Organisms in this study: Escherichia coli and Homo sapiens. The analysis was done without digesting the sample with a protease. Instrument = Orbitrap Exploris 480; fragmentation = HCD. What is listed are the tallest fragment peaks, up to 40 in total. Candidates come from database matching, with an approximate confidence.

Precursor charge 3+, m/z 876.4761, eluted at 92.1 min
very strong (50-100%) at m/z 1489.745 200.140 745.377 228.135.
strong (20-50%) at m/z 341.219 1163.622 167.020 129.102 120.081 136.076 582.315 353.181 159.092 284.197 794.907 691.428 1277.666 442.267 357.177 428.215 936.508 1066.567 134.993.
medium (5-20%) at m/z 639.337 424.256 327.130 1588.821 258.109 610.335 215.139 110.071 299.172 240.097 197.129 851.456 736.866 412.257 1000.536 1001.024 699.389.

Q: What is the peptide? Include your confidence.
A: NLLTWQGLIVPDNPPYDKGAFRI 0.90

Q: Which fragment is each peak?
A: 120.081 imm F, 136.076 imm Y, 159.092 imm W, 197.129 internal VP, 200.140 a2, 215.139 internal LT, 228.135 b2, 284.197 internal GLI, 299.172 internal QGL, 327.130 internal PDN, 341.219 b3, 412.257 internal QGLI, 424.256 b4-H2O, 442.267 b4, 582.315 y10++, 610.335 b5-H2O, 639.337 y11++, 691.428 y6, 736.866 y13-NH3++, 745.377 y13++, 794.907 y14++, 851.456 y15++, 936.508 y17++, 1000.536 y18++, 1066.567 y9, 1163.622 y10, 1277.666 y11, 1489.745 y13, 1588.821 y14

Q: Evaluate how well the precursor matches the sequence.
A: The theoretical value, m/z 876.4709, yields a relative error of +6.0 ppm.

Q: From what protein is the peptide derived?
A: Ubiquitin-conjugating enzyme E2 L3 (UBE2L3, P68036, Homo sapiens), residues 31 to 53.

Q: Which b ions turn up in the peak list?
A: b2, b3 and b4.

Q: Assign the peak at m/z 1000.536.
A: The peak at m/z 1000.536 is the ion y18++, which here means the last 18 residues (QGLIVPDNPPYDKGAFRI), charge 2+.